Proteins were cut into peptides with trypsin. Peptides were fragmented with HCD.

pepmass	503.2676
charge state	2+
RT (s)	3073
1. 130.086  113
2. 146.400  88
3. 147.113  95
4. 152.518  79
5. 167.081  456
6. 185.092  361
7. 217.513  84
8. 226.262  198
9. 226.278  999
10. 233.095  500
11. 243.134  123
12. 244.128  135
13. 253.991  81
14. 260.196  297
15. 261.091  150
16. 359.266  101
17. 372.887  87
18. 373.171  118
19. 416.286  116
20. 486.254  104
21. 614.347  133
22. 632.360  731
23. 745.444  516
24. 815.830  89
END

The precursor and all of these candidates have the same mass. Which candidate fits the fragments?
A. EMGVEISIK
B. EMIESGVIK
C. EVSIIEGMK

B fits best. Matched b and y ions per candidate: 4 for A, 7 for B and 1 for C.

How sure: 99%
Assigned peaks: 147.113 = y1, 260.196 = y2, 359.266 = y3, 416.286 = y4, 632.360 = y6, 745.444 = y7, 261.091 = b2, 130.086 = y1-NH3, 614.347 = y6-H2O, 233.095 = a2, 243.134 = IE internal, 244.128 = SGV internal, 373.171 = ESGV internal